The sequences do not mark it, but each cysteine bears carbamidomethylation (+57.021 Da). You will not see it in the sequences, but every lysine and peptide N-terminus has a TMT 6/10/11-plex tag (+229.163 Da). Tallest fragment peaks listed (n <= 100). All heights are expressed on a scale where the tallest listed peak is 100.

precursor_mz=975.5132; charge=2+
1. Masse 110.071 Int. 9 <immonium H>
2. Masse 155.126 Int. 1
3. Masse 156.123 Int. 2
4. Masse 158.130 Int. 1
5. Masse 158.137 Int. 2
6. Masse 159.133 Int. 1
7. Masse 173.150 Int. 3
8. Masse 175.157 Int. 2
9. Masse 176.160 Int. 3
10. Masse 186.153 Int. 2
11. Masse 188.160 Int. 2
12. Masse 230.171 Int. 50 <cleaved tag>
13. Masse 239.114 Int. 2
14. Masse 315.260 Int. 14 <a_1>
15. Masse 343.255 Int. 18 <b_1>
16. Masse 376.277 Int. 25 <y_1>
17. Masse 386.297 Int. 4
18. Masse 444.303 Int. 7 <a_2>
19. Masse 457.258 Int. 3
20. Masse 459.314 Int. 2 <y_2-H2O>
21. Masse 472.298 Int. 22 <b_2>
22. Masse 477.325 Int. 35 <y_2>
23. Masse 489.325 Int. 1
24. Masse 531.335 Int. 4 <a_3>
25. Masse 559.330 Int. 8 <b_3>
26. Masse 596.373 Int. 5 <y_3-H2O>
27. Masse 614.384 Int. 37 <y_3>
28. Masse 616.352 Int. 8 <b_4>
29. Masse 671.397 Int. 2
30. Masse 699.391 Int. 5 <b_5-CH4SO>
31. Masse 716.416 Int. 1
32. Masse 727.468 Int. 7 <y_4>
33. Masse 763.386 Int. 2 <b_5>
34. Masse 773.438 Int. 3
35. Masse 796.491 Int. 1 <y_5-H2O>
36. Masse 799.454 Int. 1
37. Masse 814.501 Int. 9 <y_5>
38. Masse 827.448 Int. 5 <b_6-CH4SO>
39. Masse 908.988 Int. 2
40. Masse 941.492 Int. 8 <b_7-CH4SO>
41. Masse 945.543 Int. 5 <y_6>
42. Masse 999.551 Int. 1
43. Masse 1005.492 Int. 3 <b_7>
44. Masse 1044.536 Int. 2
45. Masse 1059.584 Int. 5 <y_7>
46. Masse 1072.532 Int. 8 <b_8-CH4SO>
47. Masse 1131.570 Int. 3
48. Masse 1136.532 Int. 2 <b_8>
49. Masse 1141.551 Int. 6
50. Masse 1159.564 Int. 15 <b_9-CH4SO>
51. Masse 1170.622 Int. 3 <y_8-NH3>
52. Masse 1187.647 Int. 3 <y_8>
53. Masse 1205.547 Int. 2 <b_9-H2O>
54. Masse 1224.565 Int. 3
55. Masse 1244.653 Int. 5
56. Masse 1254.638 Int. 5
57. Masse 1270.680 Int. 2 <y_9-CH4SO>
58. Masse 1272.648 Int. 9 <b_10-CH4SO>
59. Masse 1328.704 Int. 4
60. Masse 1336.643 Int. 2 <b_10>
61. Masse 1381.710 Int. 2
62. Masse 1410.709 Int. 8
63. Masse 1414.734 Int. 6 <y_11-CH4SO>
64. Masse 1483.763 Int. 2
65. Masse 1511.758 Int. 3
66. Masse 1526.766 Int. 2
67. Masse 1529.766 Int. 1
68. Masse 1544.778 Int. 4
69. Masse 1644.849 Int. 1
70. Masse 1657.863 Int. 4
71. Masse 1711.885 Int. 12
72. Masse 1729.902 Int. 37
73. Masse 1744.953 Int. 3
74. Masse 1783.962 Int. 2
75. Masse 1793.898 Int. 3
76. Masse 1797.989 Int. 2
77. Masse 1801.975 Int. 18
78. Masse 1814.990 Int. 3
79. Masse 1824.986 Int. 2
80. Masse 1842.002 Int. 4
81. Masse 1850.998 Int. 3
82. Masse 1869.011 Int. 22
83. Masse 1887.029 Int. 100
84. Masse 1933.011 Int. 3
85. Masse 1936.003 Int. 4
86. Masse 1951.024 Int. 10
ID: LESGM(ox)QNMSIHTK 99%
Calculated mass: 1949.0116 Da | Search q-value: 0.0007 | Source protein: Keratin, type II cytoskeletal 8 (KRT8, P05787) | Protein positions: 402-414 | Taxon: Homo sapiens | Residues whose order the peaks leave open: none

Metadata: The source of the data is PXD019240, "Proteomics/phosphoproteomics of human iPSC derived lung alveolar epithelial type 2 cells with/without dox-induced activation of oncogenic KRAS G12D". The sample was taken from Homo sapiens. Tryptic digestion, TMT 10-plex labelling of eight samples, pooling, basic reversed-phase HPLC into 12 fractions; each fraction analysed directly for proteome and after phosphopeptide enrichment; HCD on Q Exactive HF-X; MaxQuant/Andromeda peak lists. Recorded for this sample: strain: iPSC line with NKX2-1 GFP and SFTPC tdTomato reporters; material: iPSC-derived alveolar epithelial type 2 cells; genotype: doxycycline-inducible KRAS G12D in AAVS1; extract: whole proteome; tmt mix: doxycycline vs vehicle. Proteins were subjected to digestion with trypsin. MS instrument: Q Exactive HF-X. Charge deconvolution was applied to those fragments whose charge was readable.